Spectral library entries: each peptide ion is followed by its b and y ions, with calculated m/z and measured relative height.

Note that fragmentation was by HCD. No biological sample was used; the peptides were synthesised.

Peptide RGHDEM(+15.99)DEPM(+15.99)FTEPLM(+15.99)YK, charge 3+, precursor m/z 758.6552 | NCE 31
147.113   110 y1,
214.130   20 b2,
233.611   20 b4^2,
298.133   120 b5^2,
310.176   190 y2,
351.189   110 b3,
371.650   140 b6^2,
429.164   680 b7^2,
457.212   140 y3,
466.216   260 b4,
493.685   570 b8^2,
542.212   540 b9^2,
595.258   150 b5,
596.275   30 y9^2,
615.729   400 b10^2,
644.801   700 y10^2,
667.348   760 y5,
689.264   20 b11^2,
742.294   80 b6,
796.391   230 y6,
857.321   350 b7,
897.439   460 y7,
986.363   1000 b8,
1044.507   420 y8,
1191.542   120 y9,
1230.451   40 b10,
1288.595   160 y10

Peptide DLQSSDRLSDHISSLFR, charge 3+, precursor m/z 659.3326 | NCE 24
175.119   60 y1,
229.118   180 b2,
322.187   10 y2,
357.177   450 b3,
430.243   360 y7^2,
435.271   20 y3,
444.209   30 b4,
487.756   50 y8^2,
522.303   90 y4,
531.272   20 y9^2,
609.336   920 y5,
627.789   1000 b11^2,
646.268   50 b6,
665.865   340 y11^2,
684.331   740 b12^2,
722.420   330 y6,
727.847   130 b13^2,
766.894   190 y13^2,
771.363   20 b14^2,
810.410   830 y14^2,
827.905   20 b15^2,
859.478   40 y7,
874.440   430 y15^2,
901.439   50 b16^2,
1002.485   20 b9,
1117.512   190 b10

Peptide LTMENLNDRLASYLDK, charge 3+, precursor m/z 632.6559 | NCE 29
147.113   60 y1,
215.139   190 b2,
262.140   90 y2,
375.224   40 y3,
538.287   20 y4,
597.809   50 y10^2,
625.319   30 y5,
654.351   60 y11^2,
711.373   240 y12^2,
775.894   400 y13^2,
841.414   1000 y14^2,
891.938   480 y15^2,
965.541   20 y8,
1421.738   20 y12

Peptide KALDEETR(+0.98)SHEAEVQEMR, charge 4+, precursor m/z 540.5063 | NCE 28
175.119   140 y1,
282.134   40 y4^2,
306.159   250 y2,
313.223   20 b3,
428.250   100 b4,
435.202   640 y3,
557.293   140 b5,
563.261   580 y4,
608.275   100 y10^2,
649.305   100 b11^2,
662.329   100 y5,
684.823   190 b12^2,
686.336   100 b6,
686.817   40 y11^2,
737.341   90 y12^2,
749.344   1000 b13^2,
791.372   20 y6,
798.879   260 b14^2

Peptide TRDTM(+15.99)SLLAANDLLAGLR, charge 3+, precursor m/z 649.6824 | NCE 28
345.224   320 y3,
411.195   400 b7^2,
416.262   630 y4,
467.737   320 b8^2,
503.255   320 b9^2,
529.346   870 y5,
621.266   80 b5,
642.430   370 y6,
653.309   280 b12^2,
708.298   520 b6,
757.457   410 y7,
821.382   1000 b7,
871.500   910 y8,
934.466   740 b8,
942.537   820 y9,
1005.503   480 b9,
1013.574   760 y10,
1076.541   150 b10,
1126.658   320 y11

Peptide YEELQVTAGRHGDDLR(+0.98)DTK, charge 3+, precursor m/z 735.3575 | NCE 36
147.113   200 y1,
248.160   790 y2,
293.113   1000 b2,
363.187   660 y3,
422.156   640 b3,
535.240   120 b4,
633.357   60 y5,
635.810   20 y11^2,
671.329   60 y12^2,
721.853   100 y13^2,
762.367   30 b6,
771.387   110 y14^2,
835.416   70 y15^2,
891.958   30 y16^2,
956.480   30 y17^2

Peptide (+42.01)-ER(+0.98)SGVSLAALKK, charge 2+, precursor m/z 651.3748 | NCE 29
147.113   170 y1,
275.208   170 y2,
329.146   170 b2,
388.292   100 y3,
416.178   120 b3,
459.329   190 y4,
473.199   40 b4,
487.306   310 y10^2,
530.366   250 y5,
565.848   270 y11^2,
572.267   120 b5,
643.450   90 y6,
730.482   790 y7,
829.551   150 y8,
843.421   80 b8,
886.572   680 y9,
973.604   1000 y10,
1130.689   30 y11

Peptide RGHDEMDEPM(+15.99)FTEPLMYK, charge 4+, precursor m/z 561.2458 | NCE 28
147.113   70 y1,
233.611   50 b4^2,
298.133   140 b5^2,
310.176   120 y2,
326.180   110 y5^2,
351.189   50 b3,
356.479   20 b9^3,
363.653   20 b6^2,
405.490   80 b10^3,
421.167   340 b7^2,
441.217   90 y3,
466.216   50 b4,
485.688   1000 b8^2,
488.196   60 b12^3,
534.214   370 b9^2,
595.258   80 b5,
607.732   310 b10^2,
636.804   50 y10^2,
651.353   470 y5,
681.266   20 b11^2,
726.299   50 b6,
731.790   20 b12^2,
780.396   130 y6,
841.326   80 b7,
881.444   210 y7,
970.368   160 b8,
1028.512   190 y8,
1214.457   20 b10

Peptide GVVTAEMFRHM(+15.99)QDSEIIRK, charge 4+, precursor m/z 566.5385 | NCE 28
157.097   320 b2,
256.166   110 b3,
357.213   20 b4,
373.232   20 y6^2,
416.298   20 y3,
529.382   40 y4,
568.292   60 y9^2,
569.620   40 y13^3,
612.635   120 y14^3,
636.314   480 y15^3,
654.313   30 b17^3,
669.996   1000 y16^3,
703.019   1000 y17^3,
745.457   40 y6,
788.407   100 y12^2,
853.927   100 y13^2,
860.484   30 y7,
918.448   160 y14^2,
953.967   220 y15^2,
1004.491   70 y16^2

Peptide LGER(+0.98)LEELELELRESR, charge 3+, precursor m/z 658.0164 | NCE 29
171.113   110 b2,
175.119   10 y1,
262.151   80 y2,
300.155   100 b3,
330.693   40 y5^2,
395.214   10 y6^2,
451.756   50 y7^2,
457.241   30 b4,
516.278   50 y8^2,
572.820   100 y9^2,
637.341   240 y10^2,
701.862   560 y11^2,
758.404   1000 y12^2,
836.947   80 y13^2,
901.468   30 y14^2,
929.979   120 y15^2

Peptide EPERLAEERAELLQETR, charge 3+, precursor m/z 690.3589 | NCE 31
175.119   96 y1,
276.167   308 y2,
533.268   58 y4,
555.781   58 b9^2,
558.312   135 y9^2,
591.299   38 b10^2,
622.833   1000 y10^2,
646.352   77 y5,
655.820   135 b11^2,
687.355   96 y11^2,
696.367   38 b6,
722.873   173 y12^2,
759.436   96 y6,
768.904   58 b13^2,
779.415   192 y13^2,
825.410   327 b7,
832.934   96 b14^2,
897.455   346 b15^2,
947.979   58 b16^2,
954.453   38 b8,
959.516   58 y8

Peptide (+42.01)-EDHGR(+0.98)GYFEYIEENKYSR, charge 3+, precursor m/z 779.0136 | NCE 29
262.151   50 y2,
334.180   70 y5^2,
424.146   180 b3,
425.214   290 y3,
463.222   190 y7^2,
519.764   140 y8^2,
553.309   50 y4,
567.728   130 b9^2,
601.296   340 y9^2,
638.253   60 b5,
665.817   60 y10^2,
667.352   290 y5,
695.274   70 b6,
739.352   160 y11^2,
796.395   480 y6,
849.394   480 y13^2,
858.338   290 b7,
925.437   1000 y7,
956.447   80 y15^2,
1005.406   180 b8,
1038.521   500 y8,
1134.449   530 b9,
1201.585   200 y9,
1297.512   250 b10,
1330.627   60 y10

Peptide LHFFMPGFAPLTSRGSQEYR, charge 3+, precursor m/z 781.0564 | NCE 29
175.119   20 y1,
251.150   560 b2,
338.182   80 y2,
398.219   310 b3,
545.287   100 b4,
647.331   10 y11^2,
676.328   130 b5,
682.849   20 y12^2,
739.337   10 y6,
756.384   10 y13^2,
784.894   30 y14^2,
833.421   920 y15^2,
898.941   270 y16^2,
972.475   500 y17^2,
1002.493   20 b18^2,
1046.010   1000 y18^2,
1048.507   30 b9